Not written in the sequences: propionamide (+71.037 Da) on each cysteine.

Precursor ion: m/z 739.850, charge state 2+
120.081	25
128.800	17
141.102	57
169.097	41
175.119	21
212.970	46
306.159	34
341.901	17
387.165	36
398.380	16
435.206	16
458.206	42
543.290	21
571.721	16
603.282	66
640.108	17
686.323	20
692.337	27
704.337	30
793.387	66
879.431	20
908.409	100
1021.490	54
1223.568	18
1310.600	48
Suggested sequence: APSW[Oxidation]IDTGLSEMR - 90%
PTMs: oxidation on W4; Molecular formula: C63H99N17O22S; Calculated mass: 1477.6871 Da; Explained intensity: 77%; Bonds covered: 10 of 12; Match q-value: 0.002; Source protein: Alpha-crystallin B chain (CRYAB, P02510); Taxon: Bos taurus
Assignments: {"y1+": 175.119, "y2+": 306.159, "y3+": 435.206, "y6+": 692.337, "y7+": 793.387, "y8+": 908.409, "y9+": 1021.490, "y10+": 1223.568, "y11+": 1310.600, "y12++": 704.337, "b2+": 169.097, "b4+": 458.206, "b6+": 686.323, "y10-H2O++": 603.282, "a2+": 141.102, "internal PSW[Oxidation]": 387.165}

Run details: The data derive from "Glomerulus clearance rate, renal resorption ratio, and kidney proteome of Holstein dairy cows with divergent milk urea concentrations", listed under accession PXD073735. The sample was taken from Bos taurus. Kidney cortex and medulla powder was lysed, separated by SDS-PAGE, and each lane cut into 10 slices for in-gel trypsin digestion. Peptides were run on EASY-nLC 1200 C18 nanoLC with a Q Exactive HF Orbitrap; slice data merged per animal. Experimental condition: strain: German Holstein; material: kidney cortex and medulla; medium: total mixed ration, 15% crude protein. The digest was prepared with trypsin. Measured on Q Exactive HF.